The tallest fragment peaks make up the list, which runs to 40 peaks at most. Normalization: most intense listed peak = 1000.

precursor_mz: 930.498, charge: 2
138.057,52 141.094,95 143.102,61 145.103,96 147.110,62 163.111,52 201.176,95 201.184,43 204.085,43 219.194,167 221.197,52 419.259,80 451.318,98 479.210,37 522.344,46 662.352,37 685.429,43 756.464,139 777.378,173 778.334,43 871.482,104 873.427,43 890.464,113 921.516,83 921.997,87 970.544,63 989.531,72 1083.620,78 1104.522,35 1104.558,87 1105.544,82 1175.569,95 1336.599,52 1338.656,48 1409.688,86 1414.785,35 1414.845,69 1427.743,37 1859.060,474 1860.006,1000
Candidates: {"(itraq8)-NGGEDLVDAYAK(itraq8)": 0.99}
Formula: C67[13C]14H130N20[15N]2O27; Theoretical neutral mass: 1858.9886 Da; Share of listed intensity explained: 59%; Bonds covered: 9 of 11; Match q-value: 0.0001; Protein: Serine protease EDA2 (Ahy_A09g041871, A0A445BE09); Protein positions: 293-304; Organism: Arachis hypogaea; Precursor neutral mass: 1858.981 Da
Peak assignments: 419.26 (b(1)), 451.32 (y(1)), 662.35 (b(4)), 685.43 (y(3)), 756.46 (y(4)), 777.38 (b(5)), 871.48 (y(5)), 873.43 (b(6)-NH3), 890.46 (b(6)), 921.52 (p-H2O++), 922.00 (p-NH3++), 970.54 (y(6)), 989.53 (b(7)), 1083.62 (y(7)), 1104.56 (b(8)), 1175.57 (b(9)), 1338.66 (b(10)), 1409.69 (b(11)), 1860.01 (p)

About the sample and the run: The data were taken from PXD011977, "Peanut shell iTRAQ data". The sample was taken from Arachis hypogaea. The sample: run type: fraction series; material: shell; extract: high-pH reversed-phase peptide fraction; itraq channels: mixed treatment conditions. Digestion of the proteins employed trypsin. Spectra from TripleTOF 5600.